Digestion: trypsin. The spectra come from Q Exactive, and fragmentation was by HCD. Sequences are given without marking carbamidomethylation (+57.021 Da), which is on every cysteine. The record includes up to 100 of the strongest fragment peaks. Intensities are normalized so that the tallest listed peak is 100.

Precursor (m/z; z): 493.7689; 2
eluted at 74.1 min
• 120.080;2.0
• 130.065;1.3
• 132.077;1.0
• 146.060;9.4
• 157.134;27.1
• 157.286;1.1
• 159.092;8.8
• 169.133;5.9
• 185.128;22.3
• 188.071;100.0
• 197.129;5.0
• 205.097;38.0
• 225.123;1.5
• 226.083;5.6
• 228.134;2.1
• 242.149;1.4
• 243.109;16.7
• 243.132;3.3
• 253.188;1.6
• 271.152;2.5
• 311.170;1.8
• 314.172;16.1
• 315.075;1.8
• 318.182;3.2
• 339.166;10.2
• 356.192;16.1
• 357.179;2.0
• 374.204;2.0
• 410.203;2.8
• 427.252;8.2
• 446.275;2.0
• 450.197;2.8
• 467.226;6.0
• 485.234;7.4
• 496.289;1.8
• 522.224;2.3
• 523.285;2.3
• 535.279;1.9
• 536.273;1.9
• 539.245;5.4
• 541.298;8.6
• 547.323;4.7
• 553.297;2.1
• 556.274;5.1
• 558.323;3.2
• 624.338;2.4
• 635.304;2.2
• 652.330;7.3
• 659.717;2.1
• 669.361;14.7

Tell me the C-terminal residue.
Tryptophan [W].

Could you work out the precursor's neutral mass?
Evaluating 2 × (m/z − 1.00728) gives 985.523 Da.

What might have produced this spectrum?
AIELNQIW
Probability: 99%

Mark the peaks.
| m/z | ion |
|---|---|
| 205.097 | y1 +W |
| 318.182 | y2 +I |
| 185.128 | b2 +AI |
| 314.172 | b3 +E |
| 427.252 | b4 +L |
| 541.298 | b5 +N |
| 669.361 | b6 +Q |
| 523.285 | b5-H2O |
| 652.330 | b6-NH3 |
| 157.134 | a2 |
| 339.166 | internal ELN-H2O |
| 356.192 | internal LNQ |
| 357.179 | internal ELN |
| 485.234 | internal ELNQ |
| 159.092 | immonium W |

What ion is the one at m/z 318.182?
The signal at m/z 318.182 is annotated y2: the last 2 residues (IW), charge 1+.